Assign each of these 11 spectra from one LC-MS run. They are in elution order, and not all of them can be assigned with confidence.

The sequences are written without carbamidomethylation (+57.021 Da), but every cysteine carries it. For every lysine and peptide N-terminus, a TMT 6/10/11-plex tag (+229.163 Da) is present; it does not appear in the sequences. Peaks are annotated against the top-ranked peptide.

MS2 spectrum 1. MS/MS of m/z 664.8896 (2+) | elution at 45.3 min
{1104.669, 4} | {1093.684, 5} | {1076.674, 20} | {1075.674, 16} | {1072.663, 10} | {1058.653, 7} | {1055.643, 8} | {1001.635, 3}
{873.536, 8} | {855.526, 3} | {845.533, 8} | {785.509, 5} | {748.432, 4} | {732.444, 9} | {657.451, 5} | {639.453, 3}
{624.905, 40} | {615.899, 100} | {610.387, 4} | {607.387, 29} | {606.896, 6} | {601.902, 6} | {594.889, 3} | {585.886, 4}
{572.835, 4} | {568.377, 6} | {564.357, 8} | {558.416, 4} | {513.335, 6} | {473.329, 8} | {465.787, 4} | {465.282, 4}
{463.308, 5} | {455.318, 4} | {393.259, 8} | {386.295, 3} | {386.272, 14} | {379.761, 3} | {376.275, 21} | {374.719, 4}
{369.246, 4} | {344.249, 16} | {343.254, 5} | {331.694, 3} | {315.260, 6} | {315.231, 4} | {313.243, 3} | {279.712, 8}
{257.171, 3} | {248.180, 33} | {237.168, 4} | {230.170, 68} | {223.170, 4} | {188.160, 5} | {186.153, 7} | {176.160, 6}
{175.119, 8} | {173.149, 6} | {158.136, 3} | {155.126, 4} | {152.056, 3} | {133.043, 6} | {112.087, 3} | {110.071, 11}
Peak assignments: y1 +K = 376.28; y2 +S = 463.31; y3 +T = 564.36; b1 +R = 386.27; y5-H3PO4 = 732.44; y6-H3PO4 = 845.53; b3-H3PO4 = 568.38; b6-H3PO4 = 855.53; parent-H3PO4++ = 615.90; imm(R-NH3) = 112.09; intact tag = 230.17
ID: RIS(ph)VTSK - 80%; RLS(ph)VTSK - 20%

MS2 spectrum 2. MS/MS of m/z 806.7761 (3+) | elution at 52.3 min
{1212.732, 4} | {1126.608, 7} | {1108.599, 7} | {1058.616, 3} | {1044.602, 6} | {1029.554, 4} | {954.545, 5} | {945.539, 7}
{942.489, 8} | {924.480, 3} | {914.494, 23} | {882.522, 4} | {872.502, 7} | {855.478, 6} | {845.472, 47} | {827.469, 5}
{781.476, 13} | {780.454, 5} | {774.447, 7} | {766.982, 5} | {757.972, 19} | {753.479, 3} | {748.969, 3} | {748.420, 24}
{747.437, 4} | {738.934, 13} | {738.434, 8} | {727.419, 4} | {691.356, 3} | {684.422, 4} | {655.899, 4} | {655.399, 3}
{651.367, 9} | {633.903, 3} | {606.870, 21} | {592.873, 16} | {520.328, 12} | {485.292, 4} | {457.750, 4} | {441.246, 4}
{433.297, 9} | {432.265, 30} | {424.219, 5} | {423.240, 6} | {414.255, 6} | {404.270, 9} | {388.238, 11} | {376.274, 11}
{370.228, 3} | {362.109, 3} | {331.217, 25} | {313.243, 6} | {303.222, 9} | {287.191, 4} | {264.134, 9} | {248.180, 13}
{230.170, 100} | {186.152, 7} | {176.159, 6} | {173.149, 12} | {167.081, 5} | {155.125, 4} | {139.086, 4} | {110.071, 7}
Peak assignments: y1 +K = 376.27; y2 +G = 433.30; y3 +S = 520.33; y4 +M = 651.37; y5 +P = 748.42; y6 +P = 845.47; y6++ = 423.24; b1 +T = 331.22; b2 +T = 432.27; b5 +PPT = 727.42; b6 +Q = 855.48; b7 +K = 1212.73; b7++ = 606.87; b8++ +P = 655.40; y6-H2O = 827.47; y7-H3PO4 = 914.49; y7-H3PO4++ = 457.75; y9-H3PO4 = 1108.60; b2-H2O = 414.26; b10-H3PO4++ = 738.43; a1 = 303.22; a2 = 404.27; int. PPS(ph) = 362.11; int. PPTQ = 424.22; int. PTQK = 684.42; int. PPTQK = 781.48; intact tag = 230.17; b8++ 13C = 655.90; b10-H3PO4++ 13C = 738.93
ID: TTPPTQKPPS(ph)PPMSGK - 99%
Mods: phosphorylation on S10
Theoretical neutral mass: 2417.2998 Da
Intensity explained: 66%
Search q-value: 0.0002
Species: Homo sapiens
Stretches of unproven order: P3-T5, P9-S10

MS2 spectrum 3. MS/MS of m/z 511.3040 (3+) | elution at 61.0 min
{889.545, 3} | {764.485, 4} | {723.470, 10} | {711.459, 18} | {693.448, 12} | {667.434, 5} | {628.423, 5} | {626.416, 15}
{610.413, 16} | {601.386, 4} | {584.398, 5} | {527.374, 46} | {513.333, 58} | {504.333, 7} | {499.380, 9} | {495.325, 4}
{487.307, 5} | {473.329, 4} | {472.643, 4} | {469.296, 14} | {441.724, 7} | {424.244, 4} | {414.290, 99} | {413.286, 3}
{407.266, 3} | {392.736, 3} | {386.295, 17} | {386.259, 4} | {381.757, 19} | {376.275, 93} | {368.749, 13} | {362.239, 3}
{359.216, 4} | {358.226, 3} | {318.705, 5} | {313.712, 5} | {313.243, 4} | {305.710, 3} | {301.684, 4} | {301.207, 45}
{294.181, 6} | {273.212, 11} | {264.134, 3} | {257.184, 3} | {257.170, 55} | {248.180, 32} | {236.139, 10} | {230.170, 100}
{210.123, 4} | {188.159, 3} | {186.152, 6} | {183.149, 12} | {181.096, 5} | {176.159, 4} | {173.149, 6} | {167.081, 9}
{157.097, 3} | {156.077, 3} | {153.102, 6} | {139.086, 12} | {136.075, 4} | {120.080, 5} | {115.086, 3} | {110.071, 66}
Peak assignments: y1 +K = 376.28; y2 +H = 513.33; y2++ = 257.17; y3 +L = 626.42; y3++ = 313.71; y4 +P = 723.47; y4++ = 362.24; b1 +A = 301.21; b2 +L = 414.29; b3 +I = 527.37; b4 +T = 628.42; y2-H2O = 495.33; b4-H2O = 610.41; b5-H3PO4 = 711.46; a1 = 273.21; a2 = 386.30; a3 = 499.38; imm(H) = 110.07; intact tag = 230.17
ID: ALITT(ph)PLHK - 85%; ALIT(ph)TPLHK - 15%
Mods: phosphorylation on T5
Theoretical neutral mass: 1530.8941 Da
Intensity explained: 70%
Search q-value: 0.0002
Species: Homo sapiens
Stretches of unproven order: none

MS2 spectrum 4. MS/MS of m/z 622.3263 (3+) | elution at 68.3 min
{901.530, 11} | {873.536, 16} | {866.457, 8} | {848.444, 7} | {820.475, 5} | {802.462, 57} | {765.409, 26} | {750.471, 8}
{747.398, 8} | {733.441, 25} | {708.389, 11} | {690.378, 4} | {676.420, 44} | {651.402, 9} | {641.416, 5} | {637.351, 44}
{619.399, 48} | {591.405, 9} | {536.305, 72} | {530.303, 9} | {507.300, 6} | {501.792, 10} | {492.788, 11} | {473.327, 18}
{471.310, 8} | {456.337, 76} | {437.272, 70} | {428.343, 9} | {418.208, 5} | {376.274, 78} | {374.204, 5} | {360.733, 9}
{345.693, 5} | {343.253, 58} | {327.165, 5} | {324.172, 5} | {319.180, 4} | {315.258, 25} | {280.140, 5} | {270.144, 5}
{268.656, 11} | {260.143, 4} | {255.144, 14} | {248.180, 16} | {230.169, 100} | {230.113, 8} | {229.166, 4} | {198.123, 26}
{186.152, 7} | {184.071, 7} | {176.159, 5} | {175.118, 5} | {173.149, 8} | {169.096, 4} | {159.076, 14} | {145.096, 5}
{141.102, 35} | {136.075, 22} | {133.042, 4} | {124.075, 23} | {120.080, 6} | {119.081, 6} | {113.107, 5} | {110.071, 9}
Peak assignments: y1 +K = 376.27; y2 +C = 536.31; y2++ = 268.66; y3 +T = 637.35; y3++ = 319.18; y4 +A = 708.39; y5 +G = 765.41; y6 +T = 866.46; b1 +I = 343.25; b2 +I = 456.34; b3 +Y = 619.40; b4 +G = 676.42; b5 +G = 733.44; y2-NH3++ = 260.14; y4-H2O = 690.38; y4-H2O++ = 345.69; y5-H2O = 747.40; y5-H2O++ = 374.20; y6-H2O = 848.44; b6-H3PO4 = 802.46; b7-H3PO4 = 901.53; a1 = 315.26; a2 = 428.34; a3 = 591.41; int. TG = 159.08; int. TGA = 230.11; imm(C(cam)) = 133.04; imm(Y) = 136.08; intact tag = 230.17
ID: IIYGGS(ph)VTGATCK - 75%; IIYGGSVT(ph)GATCK - 25%
Species: Homo sapiens

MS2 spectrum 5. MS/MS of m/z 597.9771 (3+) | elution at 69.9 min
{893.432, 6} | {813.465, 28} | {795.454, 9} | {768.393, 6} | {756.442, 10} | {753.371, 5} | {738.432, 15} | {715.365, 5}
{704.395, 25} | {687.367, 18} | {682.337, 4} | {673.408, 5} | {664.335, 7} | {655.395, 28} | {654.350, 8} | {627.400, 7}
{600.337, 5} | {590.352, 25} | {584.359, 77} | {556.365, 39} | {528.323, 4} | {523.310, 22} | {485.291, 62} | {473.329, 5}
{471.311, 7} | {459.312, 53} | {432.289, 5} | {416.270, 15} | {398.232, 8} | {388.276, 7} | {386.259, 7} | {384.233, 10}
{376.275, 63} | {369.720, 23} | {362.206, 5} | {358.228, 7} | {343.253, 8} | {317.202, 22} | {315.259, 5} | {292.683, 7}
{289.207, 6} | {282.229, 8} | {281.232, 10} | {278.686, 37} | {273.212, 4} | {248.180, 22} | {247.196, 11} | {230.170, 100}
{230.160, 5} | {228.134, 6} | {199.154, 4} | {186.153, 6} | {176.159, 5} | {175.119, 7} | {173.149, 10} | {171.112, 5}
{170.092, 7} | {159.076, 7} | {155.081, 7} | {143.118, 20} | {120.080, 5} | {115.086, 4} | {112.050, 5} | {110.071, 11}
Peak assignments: y1 +K = 376.28; y2 +M(ox) = 523.31; y3 +M = 654.35; y4 +N = 768.39; b1 +S = 317.20; b2 +V = 416.27; b4 +S(ph)V = 682.34; b5 +A = 753.37; y2-CH4SO = 459.31; y3-CH4SO = 590.35; y4-CH4SO = 704.40; b3-H3PO4 = 485.29; b4-H3PO4 = 584.36; b5-H3PO4 = 655.40; b6-H3PO4 = 756.44; b7-H3PO4 = 813.47; b7-H2O = 893.43; a1 = 289.21; a2 = 388.28; intact tag = 230.17
ID: SVS(ph)VATGLNMM(ox)K - 98%
Mods: phosphorylation on S3 and oxidation on M11
Theoretical neutral mass: 1790.9077 Da
Intensity explained: 58%
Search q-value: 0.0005
Species: Homo sapiens
Stretches of unproven order: S3-V4, T6-L8

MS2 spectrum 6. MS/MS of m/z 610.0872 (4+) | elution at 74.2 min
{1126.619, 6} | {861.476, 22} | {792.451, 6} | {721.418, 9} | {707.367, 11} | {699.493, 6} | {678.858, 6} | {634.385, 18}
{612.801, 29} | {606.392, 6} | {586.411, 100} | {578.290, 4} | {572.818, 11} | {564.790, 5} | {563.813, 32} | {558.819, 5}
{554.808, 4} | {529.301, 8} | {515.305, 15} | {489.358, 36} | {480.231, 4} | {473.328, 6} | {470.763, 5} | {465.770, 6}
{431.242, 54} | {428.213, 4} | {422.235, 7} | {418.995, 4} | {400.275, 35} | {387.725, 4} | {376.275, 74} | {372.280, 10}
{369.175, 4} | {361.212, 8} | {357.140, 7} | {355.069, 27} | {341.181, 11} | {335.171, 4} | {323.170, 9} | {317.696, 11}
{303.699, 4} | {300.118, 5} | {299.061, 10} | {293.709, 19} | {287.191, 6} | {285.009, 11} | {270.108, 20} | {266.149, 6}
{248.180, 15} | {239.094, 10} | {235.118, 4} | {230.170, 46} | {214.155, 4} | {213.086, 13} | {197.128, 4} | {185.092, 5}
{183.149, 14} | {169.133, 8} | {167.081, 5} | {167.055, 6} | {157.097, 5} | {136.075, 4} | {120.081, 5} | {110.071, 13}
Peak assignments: y1 +K = 376.28; y2 +L = 489.36; y3 +P = 586.41; y3++ = 293.71; y4 +I = 699.49; b1 +G = 287.19; b2 +I = 400.28; b4 +PH = 634.39; b4++ = 317.70; b5 +S = 721.42; b5++ = 361.21; b6 +A = 792.45; b7++ +S(ph) = 480.23; b9++ +PV = 578.29; b6-H2O++ = 387.73; b7-H3PO4 = 861.48; b7-H3PO4++ = 431.24; b9-H3PO4++ = 529.30; b10-H3PO4++ = 572.82; b10-H2O++ = 612.80; b12-H3PO4++ = 678.86; b13-H3PO4++ = 707.37; a2 = 372.28; a4 = 606.39; int. GV = 157.10; int. SP-H2O = 167.08; int. PV-CO = 169.13; int. SP = 185.09; int. PV = 197.13; int. PD = 213.09; int. PH = 235.12; int. PDG = 270.11; int. SPD = 300.12; int. SPDG = 357.14; int. PDGV = 369.18; imm(H) = 110.07; intact tag = 230.17
ID: GIPHSAS(ph)PVSPDGVQIPLK - 99%
Mods: phosphorylation on S7
Theoretical neutral mass: 2436.3184 Da
Intensity explained: 73%
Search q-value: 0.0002
Species: Homo sapiens
Stretches of unproven order: P3-H4, P8-V9, S10-Q15

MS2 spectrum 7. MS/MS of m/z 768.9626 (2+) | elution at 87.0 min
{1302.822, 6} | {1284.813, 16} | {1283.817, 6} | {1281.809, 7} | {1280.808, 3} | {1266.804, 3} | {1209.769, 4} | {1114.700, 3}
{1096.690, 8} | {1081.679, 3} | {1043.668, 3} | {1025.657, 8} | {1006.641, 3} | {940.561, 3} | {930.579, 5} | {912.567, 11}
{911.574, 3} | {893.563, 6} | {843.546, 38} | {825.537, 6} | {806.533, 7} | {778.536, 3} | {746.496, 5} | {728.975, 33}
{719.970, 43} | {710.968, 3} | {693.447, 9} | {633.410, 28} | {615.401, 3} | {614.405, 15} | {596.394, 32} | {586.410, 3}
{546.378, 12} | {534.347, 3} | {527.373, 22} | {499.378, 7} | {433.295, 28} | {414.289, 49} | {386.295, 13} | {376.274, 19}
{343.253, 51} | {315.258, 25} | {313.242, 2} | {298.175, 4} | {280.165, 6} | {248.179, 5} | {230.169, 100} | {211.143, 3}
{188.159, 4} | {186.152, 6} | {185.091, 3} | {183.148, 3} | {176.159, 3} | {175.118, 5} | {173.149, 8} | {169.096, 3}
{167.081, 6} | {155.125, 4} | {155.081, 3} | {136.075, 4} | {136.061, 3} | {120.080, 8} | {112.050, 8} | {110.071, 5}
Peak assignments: y1 +K = 376.27; y2 +G = 433.30; y3 +L = 546.38; y4 +S = 633.41; y5 +L = 746.50; y6 +P = 843.55; b1 +L = 343.25; b2 +A = 414.29; b3 +L = 527.37; y4-H2O = 615.40; y6-H2O = 825.54; y7-H3PO4 = 912.57; y8-H3PO4 = 1025.66; y9-H3PO4 = 1096.69; b4-H3PO4 = 596.39; b5-H3PO4 = 693.45; b6-H3PO4 = 806.53; b7-H3PO4 = 893.56; b8-H3PO4 = 1006.64; a1 = 315.26; a2 = 386.30; a3 = 499.38; parent-H3PO4++ = 719.97; int. PL-CO = 183.15; int. PL = 211.14; int. PLS-H2O = 280.17; int. PLS = 298.18; intact tag = 230.17
ID: LALS(ph)PLSLGK - 99%
Mods: phosphorylation on S4
Theoretical neutral mass: 1535.9094 Da
Intensity explained: 73%
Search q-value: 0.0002
Species: Homo sapiens
Stretches of unproven order: none

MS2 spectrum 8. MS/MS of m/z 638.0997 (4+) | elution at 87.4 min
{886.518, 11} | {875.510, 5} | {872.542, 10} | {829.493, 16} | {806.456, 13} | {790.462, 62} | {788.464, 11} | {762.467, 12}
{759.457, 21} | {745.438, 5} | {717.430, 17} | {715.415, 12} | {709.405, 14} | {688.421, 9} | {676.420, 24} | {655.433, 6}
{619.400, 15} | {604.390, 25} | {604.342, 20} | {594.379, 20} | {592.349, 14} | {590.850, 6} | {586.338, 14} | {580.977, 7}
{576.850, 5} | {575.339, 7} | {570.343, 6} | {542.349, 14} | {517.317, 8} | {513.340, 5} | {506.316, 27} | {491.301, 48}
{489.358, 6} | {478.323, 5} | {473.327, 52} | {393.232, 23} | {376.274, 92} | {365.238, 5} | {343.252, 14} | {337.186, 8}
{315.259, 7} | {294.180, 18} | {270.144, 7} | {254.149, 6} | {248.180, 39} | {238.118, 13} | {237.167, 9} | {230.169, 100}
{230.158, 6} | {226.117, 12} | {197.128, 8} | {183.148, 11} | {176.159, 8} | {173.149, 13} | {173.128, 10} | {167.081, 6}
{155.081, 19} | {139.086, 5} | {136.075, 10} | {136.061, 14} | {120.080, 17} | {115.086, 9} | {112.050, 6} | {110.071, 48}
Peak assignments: y1 +K = 376.27; y2 +D = 491.30; y3 +I = 604.39; y5 +PQ = 829.49; y6 +G = 886.52; b1 +Y = 393.23; b2 +I = 506.32; b3 +L = 619.40; b4 +G = 676.42; b5 +N = 790.46; y3-NH3++ = 294.18; y4-NH3 = 715.42; a1 = 365.24; a2 = 478.32; a5 = 762.47; int. PGV = 254.15; imm(Y) = 136.08; intact tag = 230.17
ID: YILGNPLT(ph)PGVTQGPQIDK - 95%; YILGNPLTPGVT(ph)QGPQIDK - 5%
Mods: phosphorylation on T8
Theoretical neutral mass: 2548.3708 Da
Intensity explained: 47%
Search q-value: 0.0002
Species: Homo sapiens
Stretches of unproven order: P6-Q13, P15-Q16

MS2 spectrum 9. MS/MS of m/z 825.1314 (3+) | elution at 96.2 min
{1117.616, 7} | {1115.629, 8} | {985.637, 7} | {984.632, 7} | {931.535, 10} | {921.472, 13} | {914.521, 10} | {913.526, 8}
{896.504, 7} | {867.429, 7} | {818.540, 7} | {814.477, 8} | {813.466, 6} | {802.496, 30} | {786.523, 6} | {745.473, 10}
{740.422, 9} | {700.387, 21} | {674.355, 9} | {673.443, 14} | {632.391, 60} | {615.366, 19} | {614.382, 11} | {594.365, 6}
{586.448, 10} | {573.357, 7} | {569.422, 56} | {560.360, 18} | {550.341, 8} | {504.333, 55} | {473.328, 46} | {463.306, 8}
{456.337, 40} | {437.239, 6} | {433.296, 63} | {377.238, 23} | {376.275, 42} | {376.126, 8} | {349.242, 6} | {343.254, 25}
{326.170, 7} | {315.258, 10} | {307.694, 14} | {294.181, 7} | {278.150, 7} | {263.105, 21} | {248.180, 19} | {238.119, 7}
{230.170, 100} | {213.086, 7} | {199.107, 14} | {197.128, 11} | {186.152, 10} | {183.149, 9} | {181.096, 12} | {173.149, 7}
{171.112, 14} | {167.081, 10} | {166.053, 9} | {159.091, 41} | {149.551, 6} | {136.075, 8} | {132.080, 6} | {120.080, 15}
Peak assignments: y1 +K = 376.28; y2 +P = 473.33; y3 +S = 560.36; y4 +L = 673.44; y5 +L = 786.52; y7 +PT = 984.63; b1 +F = 377.24; b4 +PPE = 700.39; b5 +I = 813.47; b6 +T = 914.52; b6-H2O = 896.50; a1 = 349.24; int. T(ph)PP = 376.13; int. PPEI = 437.24; imm(F) = 120.08; intact tag = 230.17; y7 13C = 985.64
ID: FPPEITVT(ph)PPTPTLLSPK - 75%; FPPEITVTPPT(ph)PTLLSPK - 20%
Species: Homo sapiens

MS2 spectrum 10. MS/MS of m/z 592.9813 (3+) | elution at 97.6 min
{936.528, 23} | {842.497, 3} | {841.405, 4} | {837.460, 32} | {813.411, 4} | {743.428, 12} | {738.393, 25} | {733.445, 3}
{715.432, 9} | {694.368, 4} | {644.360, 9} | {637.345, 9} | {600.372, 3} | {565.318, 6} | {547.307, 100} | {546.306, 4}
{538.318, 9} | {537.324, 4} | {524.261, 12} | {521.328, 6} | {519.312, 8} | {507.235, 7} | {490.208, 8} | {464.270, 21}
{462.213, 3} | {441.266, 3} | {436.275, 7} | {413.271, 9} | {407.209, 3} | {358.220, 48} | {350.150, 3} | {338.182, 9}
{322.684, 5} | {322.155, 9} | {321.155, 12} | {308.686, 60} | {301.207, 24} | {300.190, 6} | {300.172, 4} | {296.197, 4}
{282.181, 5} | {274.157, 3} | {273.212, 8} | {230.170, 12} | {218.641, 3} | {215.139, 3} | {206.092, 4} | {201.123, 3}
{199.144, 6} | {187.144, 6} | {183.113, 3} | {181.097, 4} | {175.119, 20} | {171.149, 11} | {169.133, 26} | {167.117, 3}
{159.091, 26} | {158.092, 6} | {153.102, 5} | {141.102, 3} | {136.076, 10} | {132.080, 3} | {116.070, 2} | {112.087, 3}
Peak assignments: y1 +R = 175.12; y2 +Y = 338.18; y3 +W = 524.26; y4 +L = 637.35; y5 +T = 738.39; y6 +V = 837.46; y7 +V = 936.53; b1 +A = 301.21; b2 +Y = 464.27; b5 +T(ph)PV = 841.41; y1-NH3 = 158.09; y2-NH3 = 321.16; y3-NH3 = 507.24; b3-H3PO4 = 547.31; b4-H3PO4 = 644.36; b5-H3PO4 = 743.43; b6-H3PO4 = 842.50; a1 = 273.21; a2 = 436.28; a5 = 813.41; int. VV-CO = 171.15; int. VT-H2O = 183.11; int. TL-CO = 187.14; int. VV = 199.14; int. VT = 201.12; int. TL = 215.14; int. VVT-H2O = 282.18; int. PVV = 296.20; int. LW = 300.17; int. VVT = 300.19; int. WY-CO = 322.16; int. WY = 350.15; imm(R-NH3) = 112.09; imm(Y) = 136.08; imm(W) = 159.09; intact tag = 230.17
ID: AYT(ph)PVVVTLWYR - 99%
Mods: phosphorylation on T3
Theoretical neutral mass: 1775.9214 Da
Intensity explained: 65%
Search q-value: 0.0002
Species: Homo sapiens
Stretches of unproven order: T3-V5

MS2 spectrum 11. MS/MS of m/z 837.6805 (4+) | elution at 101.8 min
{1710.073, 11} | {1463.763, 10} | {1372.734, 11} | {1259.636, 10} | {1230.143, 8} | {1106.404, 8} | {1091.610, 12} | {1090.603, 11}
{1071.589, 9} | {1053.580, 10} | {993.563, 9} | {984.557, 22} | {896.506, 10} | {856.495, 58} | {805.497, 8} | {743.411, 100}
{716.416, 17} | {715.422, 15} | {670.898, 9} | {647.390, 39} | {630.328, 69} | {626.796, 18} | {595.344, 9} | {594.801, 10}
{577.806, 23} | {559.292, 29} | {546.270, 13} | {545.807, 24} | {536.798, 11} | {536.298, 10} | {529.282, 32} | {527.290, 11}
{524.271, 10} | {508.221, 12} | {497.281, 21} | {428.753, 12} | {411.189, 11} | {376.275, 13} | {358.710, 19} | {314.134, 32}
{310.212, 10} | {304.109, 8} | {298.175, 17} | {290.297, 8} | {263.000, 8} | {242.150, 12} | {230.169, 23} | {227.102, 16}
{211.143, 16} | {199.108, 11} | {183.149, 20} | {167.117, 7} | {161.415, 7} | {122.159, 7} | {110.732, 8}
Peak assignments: y1 +K = 376.28; y4 +PSS = 647.39; y9++ = 626.80; b3 +EAE = 559.29; b4 +A = 630.33; b5 +L = 743.41; b6 +L = 856.50; b7 +Q = 984.56; b8 +S = 1071.59; b10 +MG = 1259.64; b11 +L = 1372.73; y5-H3PO4 = 716.42; y5-H3PO4++ = 358.71; y8-H3PO4++ = 529.28; y9-H3PO4++ = 577.81; b8-H2O = 1053.58; a5 = 715.42; int. PI-CO = 183.15; int. TP = 199.11; int. PI = 211.14; int. PE = 227.10; int. LQ = 242.15; int. SPI = 298.18; int. PIV = 310.21; int. PES = 314.13; int. PESP = 411.19; int. PESPI = 524.27; intact tag = 230.17
ID: EAEALLQSMGLTPESPIVPPPM(ox)S(ph)PSSK - 99%
Mods: oxidation on M22 and phosphorylation on S23
Theoretical neutral mass: 3346.6847 Da
Intensity explained: 70%
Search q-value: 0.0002
Species: Homo sapiens
Stretches of unproven order: E1-E3, M9-G10, T12-V18, P19-S23, P24-S26

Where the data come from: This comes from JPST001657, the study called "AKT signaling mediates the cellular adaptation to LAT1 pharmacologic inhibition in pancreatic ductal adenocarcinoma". Sample organism: Homo sapiens. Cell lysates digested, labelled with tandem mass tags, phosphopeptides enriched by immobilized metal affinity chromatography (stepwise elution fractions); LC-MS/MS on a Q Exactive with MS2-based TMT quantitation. Cleaved with trypsin. Instrument of acquisition: Q Exactive.